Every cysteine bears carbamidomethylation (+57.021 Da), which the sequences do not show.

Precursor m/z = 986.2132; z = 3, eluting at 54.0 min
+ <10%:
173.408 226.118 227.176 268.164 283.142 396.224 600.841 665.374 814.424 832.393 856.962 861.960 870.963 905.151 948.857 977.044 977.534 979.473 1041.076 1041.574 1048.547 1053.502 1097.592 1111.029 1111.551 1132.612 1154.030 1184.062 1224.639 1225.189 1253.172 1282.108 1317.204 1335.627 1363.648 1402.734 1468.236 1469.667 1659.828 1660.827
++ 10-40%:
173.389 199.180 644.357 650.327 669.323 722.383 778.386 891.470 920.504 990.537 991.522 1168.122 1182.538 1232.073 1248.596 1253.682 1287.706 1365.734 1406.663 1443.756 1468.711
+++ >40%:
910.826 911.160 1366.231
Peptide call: ILPGAGIAAVIAHLEQDPSLVIQGAEAFR, very likely, 90%
Molecular formula: C134H218N36O39
Precursor mass error: -0.1 ppm
Intensity explained: 58%
Bond coverage: 12 of 28
Protein's organism: Ferrimicrobium acidiphilum
Labelled peaks:
* 650.327 = y6
* 778.386 = y7 +Q
* 891.470 = y8 +I
* 990.537 = y9 +V
* 1287.706 = y12 +PSL
* 644.357 = y12²⁺
* 1402.734 = y13 +D
* 1659.828 = y15 +EQ
* 1132.612 = y21²⁺
* 1168.122 = y22²⁺ +A
* 1253.172 = y24²⁺ +GI
* 1317.204 = y26²⁺ +GA
* 1365.734 = y27²⁺ +P
* 910.826 = y27³⁺
* 227.176 = b2 +IL
* 199.180 = a2
* 226.118 = int PGA
* 268.164 = int LPG
* 283.142 = int PGAG
* 396.224 = int PGAGI
* 911.160 = y27³⁺ M+1
* 1253.682 = y24²⁺ M+1
* 1366.231 = y27²⁺ M+1
* 1660.827 = y15 M+1

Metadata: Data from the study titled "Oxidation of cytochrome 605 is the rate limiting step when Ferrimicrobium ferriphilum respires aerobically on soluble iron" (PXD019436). The sample was sourced from Ferrimicrobium acidiphilum DSM 19497. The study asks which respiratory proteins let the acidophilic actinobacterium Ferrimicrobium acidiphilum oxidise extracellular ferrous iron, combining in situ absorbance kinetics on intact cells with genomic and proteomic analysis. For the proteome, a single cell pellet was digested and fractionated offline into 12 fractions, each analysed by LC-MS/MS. The sample: run type: fraction series; strain: DSM 19497; material: cells; fraction: basic reverse phase fraction 05. The proteins underwent trypsin digestion. Tandem mass spectra were obtained on Orbitrap Fusion by means of HCD fragmentation.